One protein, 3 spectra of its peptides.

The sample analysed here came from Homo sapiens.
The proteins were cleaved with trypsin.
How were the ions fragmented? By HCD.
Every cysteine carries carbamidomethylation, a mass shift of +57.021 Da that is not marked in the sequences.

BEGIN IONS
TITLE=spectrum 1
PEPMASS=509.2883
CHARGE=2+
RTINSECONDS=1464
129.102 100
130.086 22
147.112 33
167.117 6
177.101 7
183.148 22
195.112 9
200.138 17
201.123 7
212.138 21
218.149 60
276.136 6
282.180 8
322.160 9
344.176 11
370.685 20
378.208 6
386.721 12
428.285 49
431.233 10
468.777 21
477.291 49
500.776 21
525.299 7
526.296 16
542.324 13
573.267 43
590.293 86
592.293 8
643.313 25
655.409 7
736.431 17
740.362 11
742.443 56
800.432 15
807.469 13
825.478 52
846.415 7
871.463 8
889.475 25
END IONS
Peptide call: KM[+15.9949]SLNPIAK, very high
Ions assigned: 129.102 (y1-H2O) | 130.086 (y1-NH3) | 147.112 (y1) | 200.138 (y2-H2O) | 201.123 (y2-NH3) | 212.138 (b2-CH4SO) | 218.149 (y2) | 276.136 (b2) | 282.180 (int PIA) | 344.176 (b6^2) | 428.285 (y4) | 477.291 (precursor-CH4SO^2) | 500.776 (precursor-NH3^2) | 525.299 (y5-NH3) | 526.296 (b5-CH4SO) | 542.324 (y5) | 573.267 (b5-NH3) | 590.293 (b5) | 655.409 (y6) | 736.431 (b7-CH4SO) | 742.443 (y7) | 800.432 (b7) | 807.469 (b8-CH4SO) | 825.478 (y8-CH4SO) | 871.463 (b8) | 889.475 (y8)

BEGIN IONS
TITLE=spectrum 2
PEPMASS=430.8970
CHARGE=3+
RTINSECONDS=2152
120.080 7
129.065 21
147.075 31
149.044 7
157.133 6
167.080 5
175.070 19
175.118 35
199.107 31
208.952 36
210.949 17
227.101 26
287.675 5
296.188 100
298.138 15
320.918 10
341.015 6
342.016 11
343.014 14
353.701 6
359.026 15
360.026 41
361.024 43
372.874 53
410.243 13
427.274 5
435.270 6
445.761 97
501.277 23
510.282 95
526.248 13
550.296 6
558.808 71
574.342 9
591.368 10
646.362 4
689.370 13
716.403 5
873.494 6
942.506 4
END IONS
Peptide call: SSPEALDFIRR, very high
Ions assigned: 120.080 (imm(F)) | 147.075 (a2) | 175.070 (b2) | 175.118 (y1) | 199.107 (int PE-CO) | 227.101 (int PE) | 287.675 (y4-NH3^2) | 296.188 (y4^2) | 298.138 (int PEA) | 353.701 (y5^2) | 372.874 (y9^3) | 410.243 (y6^2) | 427.274 (y3-NH3) | 445.761 (y7^2) | 501.277 (y8-H2O^2) | 510.282 (y8^2) | 526.248 (int PEALD) | 550.296 (y9-NH3^2) | 558.808 (y9^2) | 574.342 (y4-NH3) | 591.368 (y4) | 689.370 (y5-NH3) | 873.494 (y7-NH3)

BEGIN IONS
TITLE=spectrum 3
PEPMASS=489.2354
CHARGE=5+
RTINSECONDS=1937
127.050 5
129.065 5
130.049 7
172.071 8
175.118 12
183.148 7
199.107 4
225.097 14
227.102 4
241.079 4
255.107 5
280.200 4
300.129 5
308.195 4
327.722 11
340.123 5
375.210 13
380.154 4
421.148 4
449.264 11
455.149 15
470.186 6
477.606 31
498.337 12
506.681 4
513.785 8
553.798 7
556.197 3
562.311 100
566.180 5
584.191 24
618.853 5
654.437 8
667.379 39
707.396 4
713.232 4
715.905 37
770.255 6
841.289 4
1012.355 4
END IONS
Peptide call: SHDDEEGAGNPPIPEQDRPLLR, very high
Ions assigned: 129.065 (int GA) | 172.071 (int GN) | 175.118 (y1) | 199.107 (int PE-CO) | 225.097 (b2) | 227.102 (int PE) | 300.129 (int GAGN) | 308.195 (int PPI) | 327.722 (y5^2) | 340.123 (b3) | 375.210 (y9^3) | 421.148 (b8^2) | 449.264 (y7^2) | 455.149 (b4) | 470.186 (int PEQD) | 477.606 (y12^3) | 498.337 (y4) | 506.681 (b10^2) | 513.785 (y8^2) | 553.798 (y9-NH3^2) | 556.197 (a5) | 562.311 (y9^2) | 566.180 (b5-H2O) | 584.191 (b5) | 618.853 (y10^2) | 654.437 (y5) | 667.379 (y11^2) | 707.396 (y12-NH3^2) | 713.232 (b6) | 715.905 (y12^2) | 770.255 (b7) | 841.289 (b8) | 1012.355 (b10)

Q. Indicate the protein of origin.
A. Rho GTPase-activating protein 36 (ARHGAP36, Q6ZRI8).

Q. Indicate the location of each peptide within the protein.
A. KMSLNPIAK (225-233), SSPEALDFIRR (443-453), SHDDEEGAGNPPIPEQDRPLLR (510-531).

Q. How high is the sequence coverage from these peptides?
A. 42 of 547 residues (8%).